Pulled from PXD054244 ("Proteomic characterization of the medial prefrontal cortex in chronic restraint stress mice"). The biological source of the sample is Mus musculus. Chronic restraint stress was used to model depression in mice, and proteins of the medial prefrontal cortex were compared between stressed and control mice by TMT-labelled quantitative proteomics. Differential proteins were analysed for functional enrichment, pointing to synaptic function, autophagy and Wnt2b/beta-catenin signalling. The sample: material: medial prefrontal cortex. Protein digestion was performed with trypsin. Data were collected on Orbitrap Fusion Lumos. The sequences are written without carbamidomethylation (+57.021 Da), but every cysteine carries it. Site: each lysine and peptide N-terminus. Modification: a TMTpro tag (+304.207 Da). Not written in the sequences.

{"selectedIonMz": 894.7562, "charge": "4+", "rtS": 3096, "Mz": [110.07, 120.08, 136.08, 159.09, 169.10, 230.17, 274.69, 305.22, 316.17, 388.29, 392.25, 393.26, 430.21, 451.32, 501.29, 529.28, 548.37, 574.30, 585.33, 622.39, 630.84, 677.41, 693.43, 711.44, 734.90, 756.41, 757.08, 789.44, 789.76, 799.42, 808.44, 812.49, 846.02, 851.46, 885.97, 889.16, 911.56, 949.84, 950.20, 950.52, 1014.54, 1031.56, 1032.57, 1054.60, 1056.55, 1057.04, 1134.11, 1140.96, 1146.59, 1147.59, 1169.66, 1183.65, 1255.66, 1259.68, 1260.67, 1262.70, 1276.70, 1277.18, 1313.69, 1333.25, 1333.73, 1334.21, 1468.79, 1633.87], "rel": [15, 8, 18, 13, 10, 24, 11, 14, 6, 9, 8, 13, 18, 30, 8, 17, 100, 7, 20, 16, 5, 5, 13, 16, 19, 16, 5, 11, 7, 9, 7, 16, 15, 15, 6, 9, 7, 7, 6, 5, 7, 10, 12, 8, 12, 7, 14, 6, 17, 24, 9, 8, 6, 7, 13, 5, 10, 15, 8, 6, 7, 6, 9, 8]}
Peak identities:
548.37	y2
451.32	y1
585.33	b5(2+)
734.90	b8(2+)
136.08	immonium Y
756.41	b15(3+)
812.49	y4
711.44	y3
851.46	b17(3+)
1134.11	b15(2+)
305.22	whole tag
693.43	y3-18
159.09	immonium W
789.44	b16(3+)
274.69	y2(2+)
1276.70	b17(2+)
889.16	b18(3+)
799.42	b9-18(2+)
1169.66	b5
1468.79	b8
1183.65	b16(2+)
120.08	immonium F
1054.60	y15(2+)
808.44	b9(2+)
911.56	y5
1333.25	b18(2+)
677.41	b7(2+)
Top hit: GKMEDIADFPVRPSDVWIVTYPK (near certain, 99%)
Modifications: only the fixed ones
Calculated mass: 3574.9679 Da
Explained intensity: 53%
Organism: Mus musculus
Stretches of unproven order: G1-D5, I6-A7, P10-D15